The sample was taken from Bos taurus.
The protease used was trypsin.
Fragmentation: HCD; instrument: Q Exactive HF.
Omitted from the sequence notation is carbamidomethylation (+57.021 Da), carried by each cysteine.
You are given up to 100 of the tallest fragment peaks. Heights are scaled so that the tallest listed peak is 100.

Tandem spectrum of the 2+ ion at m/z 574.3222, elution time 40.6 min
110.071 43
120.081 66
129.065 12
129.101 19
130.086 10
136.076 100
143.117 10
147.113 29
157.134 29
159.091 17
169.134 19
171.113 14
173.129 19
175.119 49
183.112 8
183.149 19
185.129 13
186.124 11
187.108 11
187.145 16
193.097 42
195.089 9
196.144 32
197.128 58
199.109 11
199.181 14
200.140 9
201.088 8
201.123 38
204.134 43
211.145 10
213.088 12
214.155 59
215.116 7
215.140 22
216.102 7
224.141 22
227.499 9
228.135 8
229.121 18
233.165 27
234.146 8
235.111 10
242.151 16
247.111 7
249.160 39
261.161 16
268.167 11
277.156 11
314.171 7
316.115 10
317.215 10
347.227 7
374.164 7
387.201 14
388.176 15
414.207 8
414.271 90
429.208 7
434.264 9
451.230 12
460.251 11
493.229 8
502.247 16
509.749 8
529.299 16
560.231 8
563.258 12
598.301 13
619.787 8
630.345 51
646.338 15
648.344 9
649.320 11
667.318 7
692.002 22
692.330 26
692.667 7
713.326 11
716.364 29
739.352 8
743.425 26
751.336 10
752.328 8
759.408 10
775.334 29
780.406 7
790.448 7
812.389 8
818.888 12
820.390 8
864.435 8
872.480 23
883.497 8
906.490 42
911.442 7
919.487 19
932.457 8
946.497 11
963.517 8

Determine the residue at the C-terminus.
Lysine (K)

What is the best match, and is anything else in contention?
QIYLTDPLGK (confidence 99%)

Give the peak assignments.
136.076 = imm Y; 414.271 = y4; 214.155 = a2; 630.345 = y6; 204.134 = y2; 906.490 = y8; 716.364 = b6-18; 147.113 = y1; 743.425 = y7; 224.141 = b2-18; 129.101 = y1-18; 242.151 = b2; 529.299 = y5; 387.201 = b3-18; 186.124 = y2-18; 187.108 = y2-17; 268.167 = internal PLG; 317.215 = y3; 130.086 = y1-17; 493.229 = internal YLTD

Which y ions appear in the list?
y1, y2, y3, y4, y5, y6, y7 and y8.

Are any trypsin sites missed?
None were missed.

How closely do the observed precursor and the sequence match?
The mass error is +1.2 ppm, as the calculated m/z is 574.3215.